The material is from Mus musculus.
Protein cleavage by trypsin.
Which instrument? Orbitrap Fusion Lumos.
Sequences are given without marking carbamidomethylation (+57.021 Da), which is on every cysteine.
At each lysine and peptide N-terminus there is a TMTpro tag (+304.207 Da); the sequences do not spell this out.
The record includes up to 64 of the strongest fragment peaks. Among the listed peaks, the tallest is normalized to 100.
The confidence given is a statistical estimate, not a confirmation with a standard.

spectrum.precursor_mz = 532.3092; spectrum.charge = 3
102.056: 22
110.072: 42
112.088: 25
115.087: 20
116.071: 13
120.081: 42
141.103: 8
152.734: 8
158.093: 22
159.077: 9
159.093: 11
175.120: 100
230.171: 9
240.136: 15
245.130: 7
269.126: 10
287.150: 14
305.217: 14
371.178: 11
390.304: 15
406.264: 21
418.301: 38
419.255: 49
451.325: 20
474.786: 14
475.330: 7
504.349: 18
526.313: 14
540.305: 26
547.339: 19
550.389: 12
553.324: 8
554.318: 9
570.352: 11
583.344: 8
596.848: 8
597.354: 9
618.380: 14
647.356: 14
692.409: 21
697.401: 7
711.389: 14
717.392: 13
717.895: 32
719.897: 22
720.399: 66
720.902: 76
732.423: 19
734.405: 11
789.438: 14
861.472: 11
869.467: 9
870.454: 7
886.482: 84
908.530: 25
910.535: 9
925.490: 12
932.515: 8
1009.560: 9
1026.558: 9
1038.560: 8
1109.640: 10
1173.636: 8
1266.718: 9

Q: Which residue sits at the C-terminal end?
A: R, arginine.

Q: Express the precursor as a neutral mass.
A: From (m/z − 1.00728) × 3 we get 1593.906 Da.

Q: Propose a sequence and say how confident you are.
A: {"TFRPAAMLVER": "99%"}

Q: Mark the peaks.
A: 102.056 imm. E, 112.088 imm. R-NH3, 120.081 imm. F, 158.093 y1-NH3+, 175.120 y1+, 240.136 internal-PAA, 305.217 tag ion, 371.178 internal-PAAM, 406.264 b1+, 474.786 b6++, 540.305 b7++, 596.848 b8++, 597.354 b8++ isotope, 647.356 y5+, 692.409 b3-NH3+, 789.438 y7+, 869.467 y8-NH3+, 886.482 y8+

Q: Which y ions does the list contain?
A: y1, y5, y7 and y8.

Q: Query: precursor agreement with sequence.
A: The theoretical m/z is 532.3068, which gives an error of +4.5 ppm.